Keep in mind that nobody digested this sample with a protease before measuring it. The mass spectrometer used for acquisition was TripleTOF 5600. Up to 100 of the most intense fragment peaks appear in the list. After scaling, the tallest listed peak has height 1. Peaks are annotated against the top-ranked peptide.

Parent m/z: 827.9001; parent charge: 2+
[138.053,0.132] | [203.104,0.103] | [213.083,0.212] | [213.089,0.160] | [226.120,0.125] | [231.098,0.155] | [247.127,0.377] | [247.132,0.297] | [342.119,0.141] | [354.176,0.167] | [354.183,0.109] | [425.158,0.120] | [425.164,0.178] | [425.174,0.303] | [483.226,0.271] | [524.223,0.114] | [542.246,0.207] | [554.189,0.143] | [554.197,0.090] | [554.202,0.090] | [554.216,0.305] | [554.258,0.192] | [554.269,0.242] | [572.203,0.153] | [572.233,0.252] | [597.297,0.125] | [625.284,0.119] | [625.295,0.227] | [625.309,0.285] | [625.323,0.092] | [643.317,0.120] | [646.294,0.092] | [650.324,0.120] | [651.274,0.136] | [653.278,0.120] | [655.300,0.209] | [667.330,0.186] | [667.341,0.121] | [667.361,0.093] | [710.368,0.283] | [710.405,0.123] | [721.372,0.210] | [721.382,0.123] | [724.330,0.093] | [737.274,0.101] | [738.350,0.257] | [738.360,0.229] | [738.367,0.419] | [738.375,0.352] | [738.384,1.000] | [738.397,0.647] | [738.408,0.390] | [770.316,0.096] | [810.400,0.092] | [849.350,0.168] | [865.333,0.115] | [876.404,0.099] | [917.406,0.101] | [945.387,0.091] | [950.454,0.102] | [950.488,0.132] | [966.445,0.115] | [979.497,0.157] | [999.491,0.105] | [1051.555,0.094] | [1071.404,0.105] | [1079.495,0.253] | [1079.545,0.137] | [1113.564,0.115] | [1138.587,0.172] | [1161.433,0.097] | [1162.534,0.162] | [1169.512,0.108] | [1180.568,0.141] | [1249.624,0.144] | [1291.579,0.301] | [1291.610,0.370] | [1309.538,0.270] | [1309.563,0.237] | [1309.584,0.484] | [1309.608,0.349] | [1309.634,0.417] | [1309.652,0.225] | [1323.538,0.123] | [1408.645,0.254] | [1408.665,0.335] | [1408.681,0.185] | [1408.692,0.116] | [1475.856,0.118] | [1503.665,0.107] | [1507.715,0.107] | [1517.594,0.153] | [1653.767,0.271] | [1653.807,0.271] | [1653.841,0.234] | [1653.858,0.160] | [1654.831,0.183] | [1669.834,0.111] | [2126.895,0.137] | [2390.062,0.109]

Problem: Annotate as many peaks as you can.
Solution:
247.127  y2 +VE
917.406  y8
554.258  b5
625.295  b6 +A
738.375  b7 +L
950.454  b9 +PD
1079.495  b10 +E
1180.568  b11 +T
1309.584  b12 +E
1408.665  b13 +V
1507.715  b14 +V
1162.534  b11-H2O
1291.579  b12-H2O
597.297  a6

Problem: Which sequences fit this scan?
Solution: APQQEALPDETEVVE
Match confidence: secure, 98%
Could also be: nothing close

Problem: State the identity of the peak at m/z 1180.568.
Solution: m/z 1180.568 is assigned as b11, that is, the first 11 residues (APQQEALPDET), charge 1+.

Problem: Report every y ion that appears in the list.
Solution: y2 and y8.